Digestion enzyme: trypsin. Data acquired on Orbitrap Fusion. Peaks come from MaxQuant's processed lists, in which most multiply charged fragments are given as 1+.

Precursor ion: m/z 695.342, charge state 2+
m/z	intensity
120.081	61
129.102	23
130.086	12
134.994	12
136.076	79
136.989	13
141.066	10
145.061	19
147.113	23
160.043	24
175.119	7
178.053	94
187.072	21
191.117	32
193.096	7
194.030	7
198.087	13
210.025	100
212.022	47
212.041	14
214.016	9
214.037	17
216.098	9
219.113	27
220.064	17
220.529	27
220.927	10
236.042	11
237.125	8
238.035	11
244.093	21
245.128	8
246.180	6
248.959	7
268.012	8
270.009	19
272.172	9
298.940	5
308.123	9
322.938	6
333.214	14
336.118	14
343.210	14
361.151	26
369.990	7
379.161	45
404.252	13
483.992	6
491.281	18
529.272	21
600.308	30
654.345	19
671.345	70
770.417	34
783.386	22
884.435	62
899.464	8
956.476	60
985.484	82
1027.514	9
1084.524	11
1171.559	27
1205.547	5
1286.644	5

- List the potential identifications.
  FASGAGEVAAGEAPR
Certainty: high

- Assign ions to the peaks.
  120.081 immonium F, 175.119 y1, 191.117 a2, 198.087 internal ASG-H2O, 216.098 internal ASG, 219.113 b2, 272.172 y2, 343.210 y3, 529.272 y5, 600.308 y6, 671.345 y7, 770.417 y8, 899.464 y9, 956.476 y10, 1027.514 y11, 1084.524 y12, 1171.559 y13

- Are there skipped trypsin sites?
  Count: 0.

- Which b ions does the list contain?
  b2.

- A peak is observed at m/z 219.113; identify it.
  Assignment for m/z 219.113: b2, i.e. the first 2 residues (FA), charge 1+.

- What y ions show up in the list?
  y1, y2, y3, y5, y6, y7, y8, y9, y10, y11, y12 and y13.